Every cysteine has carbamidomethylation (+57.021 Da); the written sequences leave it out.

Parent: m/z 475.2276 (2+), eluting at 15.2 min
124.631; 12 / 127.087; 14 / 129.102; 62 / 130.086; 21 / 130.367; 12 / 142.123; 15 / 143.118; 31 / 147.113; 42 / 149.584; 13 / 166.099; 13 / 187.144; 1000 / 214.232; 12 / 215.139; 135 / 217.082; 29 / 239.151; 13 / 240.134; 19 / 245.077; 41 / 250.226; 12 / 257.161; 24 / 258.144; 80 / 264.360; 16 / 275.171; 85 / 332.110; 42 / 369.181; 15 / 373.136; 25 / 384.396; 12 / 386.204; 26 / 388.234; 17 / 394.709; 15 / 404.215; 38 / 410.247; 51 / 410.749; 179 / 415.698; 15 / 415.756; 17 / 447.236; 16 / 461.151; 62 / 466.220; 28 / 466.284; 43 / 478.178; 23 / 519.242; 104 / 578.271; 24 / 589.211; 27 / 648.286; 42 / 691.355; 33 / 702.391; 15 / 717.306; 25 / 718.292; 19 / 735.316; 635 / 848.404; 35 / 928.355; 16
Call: TLSEDEQK 0.99
Modifications: none
Monoisotopic mass: 948.4400 Da
Intensity explained: 79%
Bonds covered: 7 of 7
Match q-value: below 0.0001
Measured neutral mass: 948.441 Da
Ions assigned: 129.102 (y1-H2O), 130.086 (y1-NH3), 147.113 (y1), 187.144 (a2), 215.139 (b2), 217.082 (int. SE), 245.077 (int. ED), 257.161 (y2-H2O), 258.144 (y2-NH3), 275.171 (y2), 332.110 (int. SED), 373.136 (int. DEQ), 386.204 (y3-H2O), 404.215 (y3), 415.698 (y7-H2O²⁺), 461.151 (int. SEDE), 466.220 (parent-H2O²⁺), 519.242 (y4), 648.286 (y5), 717.306 (y6-H2O), 718.292 (y6-NH3), 735.316 (y6), 848.404 (y7)

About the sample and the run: Digest: trypsin. These are HCD spectra acquired on Orbitrap Exploris 480.